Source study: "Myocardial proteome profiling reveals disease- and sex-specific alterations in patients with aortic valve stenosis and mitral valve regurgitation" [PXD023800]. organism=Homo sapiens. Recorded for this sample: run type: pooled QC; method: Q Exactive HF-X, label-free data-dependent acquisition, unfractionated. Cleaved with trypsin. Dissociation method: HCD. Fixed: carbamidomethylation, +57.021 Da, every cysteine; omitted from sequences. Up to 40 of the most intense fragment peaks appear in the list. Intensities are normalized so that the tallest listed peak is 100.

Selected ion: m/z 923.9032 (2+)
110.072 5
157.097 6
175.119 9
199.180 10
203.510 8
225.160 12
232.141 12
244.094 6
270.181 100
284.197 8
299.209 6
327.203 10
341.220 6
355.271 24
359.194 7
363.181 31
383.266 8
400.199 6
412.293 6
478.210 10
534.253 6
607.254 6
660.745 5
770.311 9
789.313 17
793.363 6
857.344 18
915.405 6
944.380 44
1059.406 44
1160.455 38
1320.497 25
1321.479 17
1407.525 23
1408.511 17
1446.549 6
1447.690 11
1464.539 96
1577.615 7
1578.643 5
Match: VGLIGSCTN[+0.9840]SSYEDMGR
Conf.: very strong
Chemical formula: C74H119N21O30S2; Bonds covered: 15 of 16; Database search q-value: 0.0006; From protein: Aconitate hydratase, mitochondrial (ACO2, Q99798); Residues whose order the peaks leave open: V1-G2
Fragment annotation:
157.10 → b2
175.12 → y1
232.14 → y2
270.18 → b3
284.20 → int GLI
341.22 → int GLIG
355.27 → a4
363.18 → y3
383.27 → b4
478.21 → y4
607.25 → y5
660.75 → y11^2
770.31 → y6
789.31 → y14^2
857.34 → y7
944.38 → y8
1059.41 → y9
1160.46 → y10
1320.50 → y11
1407.53 → y12
1464.54 → y13
1577.62 → y14